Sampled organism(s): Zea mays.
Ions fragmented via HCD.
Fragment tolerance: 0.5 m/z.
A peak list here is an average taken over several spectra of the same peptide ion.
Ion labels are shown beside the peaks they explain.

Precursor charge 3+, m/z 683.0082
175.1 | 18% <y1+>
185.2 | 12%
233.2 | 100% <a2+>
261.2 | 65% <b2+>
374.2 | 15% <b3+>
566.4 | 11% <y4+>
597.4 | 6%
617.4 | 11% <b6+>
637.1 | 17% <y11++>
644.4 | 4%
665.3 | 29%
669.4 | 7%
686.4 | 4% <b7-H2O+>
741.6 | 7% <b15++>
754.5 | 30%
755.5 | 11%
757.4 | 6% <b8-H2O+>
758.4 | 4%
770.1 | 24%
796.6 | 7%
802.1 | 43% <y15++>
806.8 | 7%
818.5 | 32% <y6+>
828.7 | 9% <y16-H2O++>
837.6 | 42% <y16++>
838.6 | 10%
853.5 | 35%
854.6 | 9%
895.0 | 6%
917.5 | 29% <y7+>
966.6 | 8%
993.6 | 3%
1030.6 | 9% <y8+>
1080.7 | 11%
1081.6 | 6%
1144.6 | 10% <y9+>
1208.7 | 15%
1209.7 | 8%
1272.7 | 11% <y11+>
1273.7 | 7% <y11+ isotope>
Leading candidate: LFLAGDSAGANIVHDM[+15.9949]LMR
Chance of being right: 70%
Lower-ranked matches: LFLAGDSAGANIVHDMLM[+15.9949]R (30%)